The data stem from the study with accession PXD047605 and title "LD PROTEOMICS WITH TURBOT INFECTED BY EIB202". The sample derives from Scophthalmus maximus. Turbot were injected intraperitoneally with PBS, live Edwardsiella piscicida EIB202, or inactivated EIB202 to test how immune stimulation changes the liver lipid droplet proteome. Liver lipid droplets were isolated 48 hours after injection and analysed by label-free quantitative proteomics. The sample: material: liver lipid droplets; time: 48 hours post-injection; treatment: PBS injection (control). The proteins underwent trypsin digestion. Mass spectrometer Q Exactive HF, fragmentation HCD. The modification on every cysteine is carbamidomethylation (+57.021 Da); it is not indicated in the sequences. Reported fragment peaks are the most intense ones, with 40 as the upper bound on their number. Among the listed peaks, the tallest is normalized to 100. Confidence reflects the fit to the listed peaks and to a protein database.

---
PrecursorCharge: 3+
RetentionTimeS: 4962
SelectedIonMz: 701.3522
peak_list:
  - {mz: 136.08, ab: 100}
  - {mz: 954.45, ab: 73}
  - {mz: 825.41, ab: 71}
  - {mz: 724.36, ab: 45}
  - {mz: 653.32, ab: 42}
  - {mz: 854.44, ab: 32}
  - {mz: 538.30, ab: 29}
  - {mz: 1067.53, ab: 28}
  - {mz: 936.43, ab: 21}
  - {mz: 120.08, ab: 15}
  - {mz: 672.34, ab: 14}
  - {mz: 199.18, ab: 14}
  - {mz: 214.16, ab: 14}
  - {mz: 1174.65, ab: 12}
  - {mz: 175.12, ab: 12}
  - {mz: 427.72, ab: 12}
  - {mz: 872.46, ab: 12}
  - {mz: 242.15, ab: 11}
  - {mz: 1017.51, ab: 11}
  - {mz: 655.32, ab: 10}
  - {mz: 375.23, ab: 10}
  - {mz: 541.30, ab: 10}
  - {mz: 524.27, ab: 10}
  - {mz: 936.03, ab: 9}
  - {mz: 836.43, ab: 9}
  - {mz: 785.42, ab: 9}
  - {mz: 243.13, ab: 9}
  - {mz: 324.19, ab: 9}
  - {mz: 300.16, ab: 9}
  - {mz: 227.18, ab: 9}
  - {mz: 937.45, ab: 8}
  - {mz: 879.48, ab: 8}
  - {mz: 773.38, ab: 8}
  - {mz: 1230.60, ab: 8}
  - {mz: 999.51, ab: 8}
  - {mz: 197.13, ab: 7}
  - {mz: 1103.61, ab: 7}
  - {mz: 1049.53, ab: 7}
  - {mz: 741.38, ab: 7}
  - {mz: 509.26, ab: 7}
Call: QIVAEMLSYLETADYSIR (prob. 0.99)
PTMs: none
Molecular formula: C93H148N22O31S
Theoretical neutral mass: 2101.0402 Da
Error: -2.6 ppm
Intensity explained: 81%
Backbone bonds with an ion: 13 of 17
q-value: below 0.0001
Observed mass: 2101.035 Da
Interpreted peaks: imm(Y) = 136.08 | y8 = 954.45 | y7 = 825.41 | y6 = 724.36 | y5 = 653.32 | b8-H2O = 854.44 | y4 = 538.30 | y9 = 1067.53 | y8-H2O = 936.43 | b6 = 672.34 | a2 = 214.16 | y1 = 175.12 | b8 = 872.46 | b2 = 242.15 | b9-H2O = 1017.51 | b6-NH3 = 655.32 | y3 = 375.23 | b5 = 541.30 | b5-NH3 = 524.27 | b7 = 785.42 | int(LE) = 243.13 | b3-NH3 = 324.19 | int(VAE) = 300.16 | y10 = 1230.60 | y9-H2O = 1049.53